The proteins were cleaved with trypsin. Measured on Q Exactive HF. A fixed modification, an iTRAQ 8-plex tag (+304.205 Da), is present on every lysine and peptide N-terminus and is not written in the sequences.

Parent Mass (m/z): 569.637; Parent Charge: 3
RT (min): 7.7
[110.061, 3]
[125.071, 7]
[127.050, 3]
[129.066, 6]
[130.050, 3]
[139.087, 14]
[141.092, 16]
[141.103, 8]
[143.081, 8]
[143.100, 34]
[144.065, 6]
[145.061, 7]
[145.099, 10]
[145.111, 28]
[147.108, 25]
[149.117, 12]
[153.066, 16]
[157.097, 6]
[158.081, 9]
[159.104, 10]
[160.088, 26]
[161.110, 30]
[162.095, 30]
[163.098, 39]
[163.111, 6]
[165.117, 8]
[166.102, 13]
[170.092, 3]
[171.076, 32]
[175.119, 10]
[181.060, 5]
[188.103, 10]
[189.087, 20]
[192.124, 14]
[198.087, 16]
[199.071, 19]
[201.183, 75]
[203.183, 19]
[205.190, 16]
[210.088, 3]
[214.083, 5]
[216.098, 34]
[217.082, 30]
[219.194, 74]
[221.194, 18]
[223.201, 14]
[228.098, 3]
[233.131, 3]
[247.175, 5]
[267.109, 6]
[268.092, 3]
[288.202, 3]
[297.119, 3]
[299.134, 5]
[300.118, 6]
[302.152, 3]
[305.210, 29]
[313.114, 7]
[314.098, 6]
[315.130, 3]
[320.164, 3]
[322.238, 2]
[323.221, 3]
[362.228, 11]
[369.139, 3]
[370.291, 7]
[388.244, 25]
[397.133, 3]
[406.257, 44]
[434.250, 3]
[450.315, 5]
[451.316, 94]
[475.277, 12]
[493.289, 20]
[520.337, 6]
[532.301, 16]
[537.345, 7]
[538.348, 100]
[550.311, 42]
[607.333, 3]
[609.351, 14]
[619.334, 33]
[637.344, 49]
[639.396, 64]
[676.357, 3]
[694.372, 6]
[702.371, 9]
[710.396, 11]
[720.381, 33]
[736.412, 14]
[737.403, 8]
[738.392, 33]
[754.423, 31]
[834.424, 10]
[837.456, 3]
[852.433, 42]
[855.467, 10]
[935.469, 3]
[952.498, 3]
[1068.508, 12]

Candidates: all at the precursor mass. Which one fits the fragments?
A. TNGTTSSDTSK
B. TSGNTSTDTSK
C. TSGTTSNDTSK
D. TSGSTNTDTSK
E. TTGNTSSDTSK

D, namely TSGSTNTDTSK. b and y ion matches: 6 for A, 10 for B, 8 for C, 12 for D and 6 for E.

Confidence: secure
Fragment ions: 127.050 internal-SG-H2O, 145.061 internal-SG, 171.076 internal-ST-H2O, 188.103 internal-TN-CO, 189.087 internal-ST, 198.087 internal-TN-H2O, 199.071 internal-TD-H2O, 216.098 internal-TN, 217.082 internal-TD, 305.210 cleaved tag, 406.257 b1, 451.316 y1, 475.277 b2-H2O, 493.289 b2, 520.337 y2-H2O, 532.301 b3-H2O, 538.348 y2, 550.311 b3, 609.351 a4, 619.334 b4-H2O, 637.344 b4, 639.396 y3, 710.396 a5, 720.381 b5-H2O, 736.412 y4-H2O, 738.392 b5, 754.423 y4, 834.424 b6-H2O, 837.456 y5-H2O, 852.433 b6, 855.467 y5, 935.469 b7-H2O, 1068.508 b8